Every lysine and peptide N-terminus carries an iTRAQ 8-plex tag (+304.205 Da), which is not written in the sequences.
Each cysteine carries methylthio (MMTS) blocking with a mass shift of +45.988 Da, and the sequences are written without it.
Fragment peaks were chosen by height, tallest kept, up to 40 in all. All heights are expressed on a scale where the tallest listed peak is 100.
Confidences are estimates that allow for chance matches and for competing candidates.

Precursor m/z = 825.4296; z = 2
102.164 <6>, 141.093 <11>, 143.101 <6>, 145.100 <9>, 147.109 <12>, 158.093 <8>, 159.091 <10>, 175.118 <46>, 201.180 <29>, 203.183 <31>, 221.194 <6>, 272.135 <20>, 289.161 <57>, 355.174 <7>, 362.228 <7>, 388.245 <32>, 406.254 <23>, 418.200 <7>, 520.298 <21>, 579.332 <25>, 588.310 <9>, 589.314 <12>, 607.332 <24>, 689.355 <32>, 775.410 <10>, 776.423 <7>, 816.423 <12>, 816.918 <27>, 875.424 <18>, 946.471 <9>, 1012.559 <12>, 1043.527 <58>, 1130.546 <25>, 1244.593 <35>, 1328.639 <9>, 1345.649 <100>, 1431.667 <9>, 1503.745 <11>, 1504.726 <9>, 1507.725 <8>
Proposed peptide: TNSPAWTGIENR, 0.99
Modified residues: only the fixed ones | Precursor error: -1.8 ppm | Share of listed intensity explained: 61% | Cleavages seen: 10 of 11 | Observed mass: 1648.845 Da | Residues whose order the peaks leave open: G8-I9
What each peak is: y1-NH3 158.09 | immonium W 159.09 | y1 175.12 | y2-NH3 272.14 | y2 289.16 | internal PAW 355.17 | b1 406.25 | y3 418.20 | b2 520.30 | a3 579.33 | y5 588.31 | b3-H2O 589.31 | b3 607.33 | y6 689.36 | b5 775.41 | precursor-H2O(2+) 816.42 | precursor-NH3(2+) 816.92 | y7 875.42 | y8 946.47 | y9 1043.53 | y10 1130.55 | y11 1244.59

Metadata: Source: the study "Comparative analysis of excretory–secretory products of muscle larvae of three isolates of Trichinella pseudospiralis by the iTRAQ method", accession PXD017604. The specimen is from Trichinella pseudospiralis. Excretory-secretory products of muscle larvae from three geographic isolates of Trichinella pseudospiralis (Russia, USA, Australia) were compared by iTRAQ-based quantitative proteomics. Each isolate was labelled with two iTRAQ channels, and all six were pooled, so every run holds all isolates. The sample: material: excretory-secretory products of muscle larvae; time: muscle larva stage; isolates mixed: USA, Australia, Russia (2 channels each). Digestion protease: trypsin. Mass spectrometer: Q Exactive.